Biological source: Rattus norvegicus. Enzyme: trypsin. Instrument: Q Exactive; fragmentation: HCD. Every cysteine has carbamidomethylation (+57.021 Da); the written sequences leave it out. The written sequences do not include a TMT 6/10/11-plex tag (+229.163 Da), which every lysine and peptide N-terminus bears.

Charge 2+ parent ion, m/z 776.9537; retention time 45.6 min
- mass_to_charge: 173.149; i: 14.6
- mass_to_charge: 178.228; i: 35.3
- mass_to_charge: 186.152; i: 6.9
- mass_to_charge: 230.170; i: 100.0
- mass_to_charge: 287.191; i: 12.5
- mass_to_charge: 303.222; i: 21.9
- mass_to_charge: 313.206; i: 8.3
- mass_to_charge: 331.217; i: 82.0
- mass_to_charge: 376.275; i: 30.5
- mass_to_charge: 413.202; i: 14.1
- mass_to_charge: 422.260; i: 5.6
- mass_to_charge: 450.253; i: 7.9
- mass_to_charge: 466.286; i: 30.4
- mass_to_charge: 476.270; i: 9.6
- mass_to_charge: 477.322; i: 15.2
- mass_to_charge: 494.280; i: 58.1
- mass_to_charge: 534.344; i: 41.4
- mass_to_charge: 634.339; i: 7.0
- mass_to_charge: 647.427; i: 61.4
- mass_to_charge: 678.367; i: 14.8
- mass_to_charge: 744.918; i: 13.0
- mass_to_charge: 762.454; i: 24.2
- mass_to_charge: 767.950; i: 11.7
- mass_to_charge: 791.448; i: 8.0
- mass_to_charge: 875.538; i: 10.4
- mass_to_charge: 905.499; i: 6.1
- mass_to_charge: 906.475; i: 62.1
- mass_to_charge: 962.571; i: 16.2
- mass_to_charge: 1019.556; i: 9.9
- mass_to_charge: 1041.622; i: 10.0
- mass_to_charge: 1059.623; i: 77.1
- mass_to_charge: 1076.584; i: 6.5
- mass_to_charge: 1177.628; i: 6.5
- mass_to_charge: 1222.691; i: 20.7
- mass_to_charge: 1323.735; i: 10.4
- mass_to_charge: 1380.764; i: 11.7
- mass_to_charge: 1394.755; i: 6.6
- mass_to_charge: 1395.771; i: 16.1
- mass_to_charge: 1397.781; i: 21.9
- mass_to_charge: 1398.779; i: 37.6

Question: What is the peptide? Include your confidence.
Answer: TYPSLDLGTK - confident, 99%

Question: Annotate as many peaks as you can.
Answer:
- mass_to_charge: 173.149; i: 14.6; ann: ?
- mass_to_charge: 178.228; i: 35.3; ann: ?
- mass_to_charge: 186.152; i: 6.9; ann: ?
- mass_to_charge: 230.170; i: 100.0; ann: cleaved tag
- mass_to_charge: 287.191; i: 12.5; ann: ?
- mass_to_charge: 303.222; i: 21.9; ann: a1
- mass_to_charge: 313.206; i: 8.3; ann: ?
- mass_to_charge: 331.217; i: 82.0; ann: b1
- mass_to_charge: 376.275; i: 30.5; ann: y1
- mass_to_charge: 413.202; i: 14.1; ann: internal-PSLD
- mass_to_charge: 422.260; i: 5.6; ann: ?
- mass_to_charge: 450.253; i: 7.9; ann: ?
- mass_to_charge: 466.286; i: 30.4; ann: a2
- mass_to_charge: 476.270; i: 9.6; ann: b2-H2O
- mass_to_charge: 477.322; i: 15.2; ann: y2
- mass_to_charge: 494.280; i: 58.1; ann: b2
- mass_to_charge: 534.344; i: 41.4; ann: y3
- mass_to_charge: 634.339; i: 7.0; ann: ?
- mass_to_charge: 647.427; i: 61.4; ann: y4
- mass_to_charge: 678.367; i: 14.8; ann: b4
- mass_to_charge: 744.918; i: 13.0; ann: ?
- mass_to_charge: 762.454; i: 24.2; ann: y5
- mass_to_charge: 767.950; i: 11.7; ann: prec-H2O^2
- mass_to_charge: 791.448; i: 8.0; ann: b5
- mass_to_charge: 875.538; i: 10.4; ann: y6
- mass_to_charge: 905.499; i: 6.1; ann: ?
- mass_to_charge: 906.475; i: 62.1; ann: b6
- mass_to_charge: 962.571; i: 16.2; ann: y7
- mass_to_charge: 1019.556; i: 9.9; ann: b7
- mass_to_charge: 1041.622; i: 10.0; ann: ?
- mass_to_charge: 1059.623; i: 77.1; ann: y8
- mass_to_charge: 1076.584; i: 6.5; ann: b8
- mass_to_charge: 1177.628; i: 6.5; ann: b9
- mass_to_charge: 1222.691; i: 20.7; ann: y9
- mass_to_charge: 1323.735; i: 10.4; ann: ?
- mass_to_charge: 1380.764; i: 11.7; ann: ?
- mass_to_charge: 1394.755; i: 6.6; ann: ?
- mass_to_charge: 1395.771; i: 16.1; ann: ?
- mass_to_charge: 1397.781; i: 21.9; ann: ?
- mass_to_charge: 1398.779; i: 37.6; ann: ?